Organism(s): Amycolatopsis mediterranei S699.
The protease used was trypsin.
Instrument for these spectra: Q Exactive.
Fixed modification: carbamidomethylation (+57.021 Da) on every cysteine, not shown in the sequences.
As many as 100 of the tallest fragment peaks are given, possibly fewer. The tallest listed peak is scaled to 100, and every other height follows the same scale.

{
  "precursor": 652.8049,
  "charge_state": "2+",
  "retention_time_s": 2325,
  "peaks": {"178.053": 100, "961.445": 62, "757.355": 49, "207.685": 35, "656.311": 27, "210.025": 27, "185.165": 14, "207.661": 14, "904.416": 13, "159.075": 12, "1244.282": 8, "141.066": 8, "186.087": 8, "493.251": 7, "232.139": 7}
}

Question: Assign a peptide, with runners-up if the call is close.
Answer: GTGQGFTYNFGR, probability 99%

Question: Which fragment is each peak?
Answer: [(141.066, "b2-H2O"), (159.075, "b2"), (186.087, "internal GQ"), (232.139, "y2"), (493.251, "y4"), (656.311, "y5"), (757.355, "y6"), (904.416, "y7"), (961.445, "y8")]

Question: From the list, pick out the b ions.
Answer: b2.

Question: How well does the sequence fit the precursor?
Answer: The calculated value is m/z 652.8046, and the resulting error is +0.5 ppm.